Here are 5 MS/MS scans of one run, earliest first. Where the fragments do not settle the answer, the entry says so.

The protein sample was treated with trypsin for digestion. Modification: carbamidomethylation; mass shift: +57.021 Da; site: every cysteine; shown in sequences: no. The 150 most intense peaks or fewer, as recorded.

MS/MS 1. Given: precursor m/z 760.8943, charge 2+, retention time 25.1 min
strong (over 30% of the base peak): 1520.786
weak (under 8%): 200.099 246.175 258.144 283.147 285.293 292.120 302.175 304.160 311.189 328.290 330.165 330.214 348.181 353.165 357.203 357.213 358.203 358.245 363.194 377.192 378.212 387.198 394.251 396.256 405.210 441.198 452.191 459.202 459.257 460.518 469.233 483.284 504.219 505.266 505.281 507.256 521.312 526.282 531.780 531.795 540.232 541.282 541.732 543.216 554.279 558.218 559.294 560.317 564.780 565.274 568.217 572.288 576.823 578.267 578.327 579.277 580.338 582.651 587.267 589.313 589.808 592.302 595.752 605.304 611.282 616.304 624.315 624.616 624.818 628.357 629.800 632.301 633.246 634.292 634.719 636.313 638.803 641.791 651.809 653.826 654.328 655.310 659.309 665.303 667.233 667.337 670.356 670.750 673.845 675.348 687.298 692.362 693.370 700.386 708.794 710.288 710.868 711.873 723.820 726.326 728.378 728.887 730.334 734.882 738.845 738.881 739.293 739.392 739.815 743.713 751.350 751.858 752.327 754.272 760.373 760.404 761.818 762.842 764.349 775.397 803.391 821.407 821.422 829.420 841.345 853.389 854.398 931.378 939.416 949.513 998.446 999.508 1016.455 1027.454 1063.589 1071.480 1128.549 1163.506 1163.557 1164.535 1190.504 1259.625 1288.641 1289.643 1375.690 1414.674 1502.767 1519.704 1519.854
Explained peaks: y2 246.175 | y4 521.312 | y5 578.327 | y6 692.362 | y7 821.407 | y8 949.513 | y9^2 531.795 | y10^2 589.313 | y11^2 653.826 | b4 459.202 | b5 572.288 | b6 700.386 | b7 829.420 | b10 1128.549 | b10^2 564.780 | y6-17 675.348 | y7-18 803.391 | y11-18 1288.641 | b4-18 441.198 | b5-18 554.279 | b11-17^2 629.800 | p 1520.786 | y6+i 693.370 | y11-18+i 1289.643
Top hit: TIEDLKENGQFVK
Estimated probability: 0.90
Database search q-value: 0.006

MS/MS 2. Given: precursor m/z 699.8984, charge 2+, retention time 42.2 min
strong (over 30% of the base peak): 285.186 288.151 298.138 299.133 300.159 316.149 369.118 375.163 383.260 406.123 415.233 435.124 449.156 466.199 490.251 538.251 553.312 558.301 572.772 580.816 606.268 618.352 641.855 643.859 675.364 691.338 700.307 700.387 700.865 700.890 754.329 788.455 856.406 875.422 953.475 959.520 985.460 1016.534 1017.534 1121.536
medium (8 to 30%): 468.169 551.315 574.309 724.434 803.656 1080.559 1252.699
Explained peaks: y5 574.309 | y6 675.364 | y7 788.455 | y9 959.520 | y10 1016.534 | y11^2 558.301 | b4 383.260 | b8 724.434 | b13 1252.699
Top hit: LAVVGGNLTAENIK
Estimated probability: 0.45
Lower-ranked matches: IAVVGGNLTAENIK (prob. 0.45)

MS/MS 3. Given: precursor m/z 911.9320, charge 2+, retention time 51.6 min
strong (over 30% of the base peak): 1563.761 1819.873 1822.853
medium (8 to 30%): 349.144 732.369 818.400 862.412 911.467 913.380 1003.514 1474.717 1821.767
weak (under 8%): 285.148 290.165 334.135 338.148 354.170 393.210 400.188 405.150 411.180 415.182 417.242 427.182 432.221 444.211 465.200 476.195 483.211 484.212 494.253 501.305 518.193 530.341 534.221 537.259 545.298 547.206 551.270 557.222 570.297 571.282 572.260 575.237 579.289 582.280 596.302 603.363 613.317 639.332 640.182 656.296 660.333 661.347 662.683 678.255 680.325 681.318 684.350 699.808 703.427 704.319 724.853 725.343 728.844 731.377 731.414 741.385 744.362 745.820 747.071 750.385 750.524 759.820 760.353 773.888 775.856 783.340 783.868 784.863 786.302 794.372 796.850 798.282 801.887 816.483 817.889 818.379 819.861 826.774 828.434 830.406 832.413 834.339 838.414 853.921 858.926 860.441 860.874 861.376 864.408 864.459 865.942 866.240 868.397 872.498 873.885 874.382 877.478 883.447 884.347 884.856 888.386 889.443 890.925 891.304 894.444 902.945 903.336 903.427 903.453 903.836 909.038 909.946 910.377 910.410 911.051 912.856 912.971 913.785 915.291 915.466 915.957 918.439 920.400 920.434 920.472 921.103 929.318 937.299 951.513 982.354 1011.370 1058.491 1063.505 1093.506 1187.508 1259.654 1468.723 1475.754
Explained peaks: none
Top hit: not identified

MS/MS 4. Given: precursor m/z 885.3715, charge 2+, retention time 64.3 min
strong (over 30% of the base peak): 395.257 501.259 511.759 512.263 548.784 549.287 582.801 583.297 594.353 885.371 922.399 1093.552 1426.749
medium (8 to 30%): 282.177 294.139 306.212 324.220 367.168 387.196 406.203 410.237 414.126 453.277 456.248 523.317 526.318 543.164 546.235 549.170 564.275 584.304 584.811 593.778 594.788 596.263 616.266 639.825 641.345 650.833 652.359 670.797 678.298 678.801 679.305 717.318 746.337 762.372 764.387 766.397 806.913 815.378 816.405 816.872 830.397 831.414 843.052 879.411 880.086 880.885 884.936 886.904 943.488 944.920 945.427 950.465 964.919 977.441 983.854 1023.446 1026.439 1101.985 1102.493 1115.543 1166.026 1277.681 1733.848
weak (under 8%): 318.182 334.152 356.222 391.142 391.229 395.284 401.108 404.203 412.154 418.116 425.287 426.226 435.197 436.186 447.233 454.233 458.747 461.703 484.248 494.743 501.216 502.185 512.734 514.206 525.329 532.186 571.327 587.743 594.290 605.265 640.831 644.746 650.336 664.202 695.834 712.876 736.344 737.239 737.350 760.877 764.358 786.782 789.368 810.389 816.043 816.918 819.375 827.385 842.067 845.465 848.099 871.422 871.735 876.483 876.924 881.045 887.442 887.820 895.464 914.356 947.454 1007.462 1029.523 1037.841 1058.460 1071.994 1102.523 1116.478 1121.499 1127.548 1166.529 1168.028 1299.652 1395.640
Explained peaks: y4 616.266 | y5 717.318 | y6 830.397 | y7 943.488 | b5 549.170 | b6 664.202 | y3-18 435.197 | y3-17 436.186 | p^2 885.371
Top hit: AEGCMDYLLTYYDR
Estimated probability: 0.75

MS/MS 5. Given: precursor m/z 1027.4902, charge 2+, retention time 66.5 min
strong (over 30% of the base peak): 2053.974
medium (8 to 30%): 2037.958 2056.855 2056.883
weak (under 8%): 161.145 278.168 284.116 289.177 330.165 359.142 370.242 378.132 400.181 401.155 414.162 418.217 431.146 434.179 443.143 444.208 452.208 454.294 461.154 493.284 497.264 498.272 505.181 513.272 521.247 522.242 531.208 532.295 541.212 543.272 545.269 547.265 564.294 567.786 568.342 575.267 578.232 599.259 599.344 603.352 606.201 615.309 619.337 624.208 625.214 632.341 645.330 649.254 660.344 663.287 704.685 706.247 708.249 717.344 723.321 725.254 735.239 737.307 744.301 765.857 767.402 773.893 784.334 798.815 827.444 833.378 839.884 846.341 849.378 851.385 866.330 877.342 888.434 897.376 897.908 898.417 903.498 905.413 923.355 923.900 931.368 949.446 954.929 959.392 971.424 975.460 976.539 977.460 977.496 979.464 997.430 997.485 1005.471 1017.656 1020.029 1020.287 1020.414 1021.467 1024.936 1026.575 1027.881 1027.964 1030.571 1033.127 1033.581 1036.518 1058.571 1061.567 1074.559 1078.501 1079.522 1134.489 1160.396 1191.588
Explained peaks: none
Top hit: no peptide assigned